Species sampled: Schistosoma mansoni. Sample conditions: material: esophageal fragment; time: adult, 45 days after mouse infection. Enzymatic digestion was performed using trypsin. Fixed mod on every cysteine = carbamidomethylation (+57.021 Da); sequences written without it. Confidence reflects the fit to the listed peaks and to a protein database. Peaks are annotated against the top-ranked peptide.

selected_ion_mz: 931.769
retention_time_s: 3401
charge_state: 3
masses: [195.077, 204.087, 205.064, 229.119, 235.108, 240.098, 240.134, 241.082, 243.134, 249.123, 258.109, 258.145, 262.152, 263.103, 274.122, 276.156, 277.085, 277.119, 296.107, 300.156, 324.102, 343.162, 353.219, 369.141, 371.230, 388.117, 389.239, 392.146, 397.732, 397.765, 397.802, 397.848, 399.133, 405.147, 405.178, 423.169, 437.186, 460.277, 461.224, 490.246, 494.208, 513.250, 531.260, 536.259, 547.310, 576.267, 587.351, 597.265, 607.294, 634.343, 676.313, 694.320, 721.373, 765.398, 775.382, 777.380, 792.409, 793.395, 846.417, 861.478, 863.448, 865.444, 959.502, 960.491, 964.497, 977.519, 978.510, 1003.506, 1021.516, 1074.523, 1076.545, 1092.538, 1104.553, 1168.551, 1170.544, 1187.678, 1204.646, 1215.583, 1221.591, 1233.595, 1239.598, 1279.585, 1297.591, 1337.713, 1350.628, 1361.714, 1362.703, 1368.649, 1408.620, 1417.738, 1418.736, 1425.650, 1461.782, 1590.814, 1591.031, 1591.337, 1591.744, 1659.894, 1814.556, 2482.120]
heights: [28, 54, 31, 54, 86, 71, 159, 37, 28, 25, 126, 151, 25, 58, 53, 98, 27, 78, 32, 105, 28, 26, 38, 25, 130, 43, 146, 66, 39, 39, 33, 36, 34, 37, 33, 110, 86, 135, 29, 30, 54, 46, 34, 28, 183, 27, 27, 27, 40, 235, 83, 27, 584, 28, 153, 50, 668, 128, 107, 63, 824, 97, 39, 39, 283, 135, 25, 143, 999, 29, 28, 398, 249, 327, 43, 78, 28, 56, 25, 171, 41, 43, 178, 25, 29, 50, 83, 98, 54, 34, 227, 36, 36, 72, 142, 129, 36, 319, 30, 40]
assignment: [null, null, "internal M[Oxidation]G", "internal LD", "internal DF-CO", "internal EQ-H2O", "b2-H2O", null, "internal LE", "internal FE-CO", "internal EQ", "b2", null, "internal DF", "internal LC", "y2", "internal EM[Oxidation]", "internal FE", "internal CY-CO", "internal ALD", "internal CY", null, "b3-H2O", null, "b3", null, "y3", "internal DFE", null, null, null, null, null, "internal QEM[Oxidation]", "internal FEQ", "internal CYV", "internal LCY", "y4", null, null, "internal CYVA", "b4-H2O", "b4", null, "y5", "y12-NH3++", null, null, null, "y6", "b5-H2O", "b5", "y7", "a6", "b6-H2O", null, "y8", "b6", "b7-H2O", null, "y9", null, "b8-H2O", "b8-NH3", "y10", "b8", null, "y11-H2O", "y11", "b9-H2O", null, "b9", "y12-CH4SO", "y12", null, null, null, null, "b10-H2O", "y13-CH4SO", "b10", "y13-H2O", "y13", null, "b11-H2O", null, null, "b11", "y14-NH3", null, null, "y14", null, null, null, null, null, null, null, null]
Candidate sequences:
1. EKLCYVALDFEQEM[Oxidation]GTAASSSALEK (high, 99%)
Elemental formula: C119H189N29O44S2; Calculated mass: 2792.2885 Da; Intensity explained: 79%; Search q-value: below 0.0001; Precursor neutral mass: 2792.285 Da; Residues the ladder does not order: E1-K2, A7-L8, E24-K25